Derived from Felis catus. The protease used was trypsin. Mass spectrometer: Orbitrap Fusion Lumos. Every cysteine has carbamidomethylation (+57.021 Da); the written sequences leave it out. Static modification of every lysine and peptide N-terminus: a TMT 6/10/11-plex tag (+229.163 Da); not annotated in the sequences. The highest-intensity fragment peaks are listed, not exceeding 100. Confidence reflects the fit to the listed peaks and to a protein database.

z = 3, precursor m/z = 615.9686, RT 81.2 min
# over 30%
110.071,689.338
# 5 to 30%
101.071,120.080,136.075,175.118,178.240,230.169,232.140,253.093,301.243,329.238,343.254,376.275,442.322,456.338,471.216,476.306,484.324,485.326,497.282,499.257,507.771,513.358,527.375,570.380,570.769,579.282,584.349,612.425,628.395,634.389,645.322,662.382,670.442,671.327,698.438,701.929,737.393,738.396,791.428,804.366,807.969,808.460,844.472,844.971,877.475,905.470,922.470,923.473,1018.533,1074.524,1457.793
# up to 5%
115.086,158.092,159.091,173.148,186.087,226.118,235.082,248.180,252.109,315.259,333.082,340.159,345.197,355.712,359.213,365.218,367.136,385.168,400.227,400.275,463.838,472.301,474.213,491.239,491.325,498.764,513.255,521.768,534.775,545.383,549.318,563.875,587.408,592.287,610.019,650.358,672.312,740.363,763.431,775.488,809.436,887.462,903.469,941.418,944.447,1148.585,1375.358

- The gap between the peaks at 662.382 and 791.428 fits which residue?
  Gap 129.046: glutamate (E), residue mass 129.043.

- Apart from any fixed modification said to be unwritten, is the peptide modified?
  No modifications to list.

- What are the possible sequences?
  VFWENHDPTQGMR, probability 99%

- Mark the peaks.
  y6 689.338, immonium H 110.071, b5 905.470, cleaved tag 230.169, b4 791.428, b2 476.306, b1 329.238, y1 175.118, b7²⁺ 579.282, y7 804.366, b3 662.382, b7-NH3²⁺ 570.769, a1 301.243, immonium Q 101.071, y8²⁺ 471.216, immonium F 120.080, a3 634.389, y6-H2O 671.327, a5 877.475, y5 592.287, a4 763.431, y1-NH3 158.092, y4 491.239, b6-NH3²⁺ 513.255, b6²⁺ 521.768, y4-NH3 474.213, int NHD 367.136, b5-H2O 887.462, y8 941.418, y6-NH3 672.312, immonium W 159.091

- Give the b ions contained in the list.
  b1, b2, b3, b4, b5, b6 and b7.